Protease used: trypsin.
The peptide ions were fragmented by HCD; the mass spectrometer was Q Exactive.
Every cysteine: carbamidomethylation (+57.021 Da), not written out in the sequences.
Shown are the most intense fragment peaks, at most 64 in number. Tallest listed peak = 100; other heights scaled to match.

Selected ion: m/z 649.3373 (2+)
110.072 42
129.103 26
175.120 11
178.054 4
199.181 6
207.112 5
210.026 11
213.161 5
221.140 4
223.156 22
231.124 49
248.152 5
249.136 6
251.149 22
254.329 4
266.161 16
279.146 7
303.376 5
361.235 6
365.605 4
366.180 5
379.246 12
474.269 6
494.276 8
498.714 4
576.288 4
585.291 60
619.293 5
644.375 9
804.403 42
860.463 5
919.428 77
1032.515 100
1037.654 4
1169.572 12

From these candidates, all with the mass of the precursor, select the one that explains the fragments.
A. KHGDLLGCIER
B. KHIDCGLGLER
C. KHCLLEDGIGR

It is B, KHIDCGLGLER. Count the b and y ions that match: 6 for A, 11 for B and 5 for C.

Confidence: 0.99
Fragment annotation:
1032.52 → y9
919.43 → y8
585.29 → y10²⁺
110.07 → immonium H
804.40 → y7
251.15 → internal-HI
223.16 → internal-HI-CO
266.16 → b2
1169.57 → y10
379.25 → b3
175.12 → y1
644.38 → y6
494.28 → b4
361.24 → b3-H2O
474.27 → y4
249.14 → b2-NH3
366.18 → internal-HID
248.15 → b2-H2O
576.29 → y10-H2O²⁺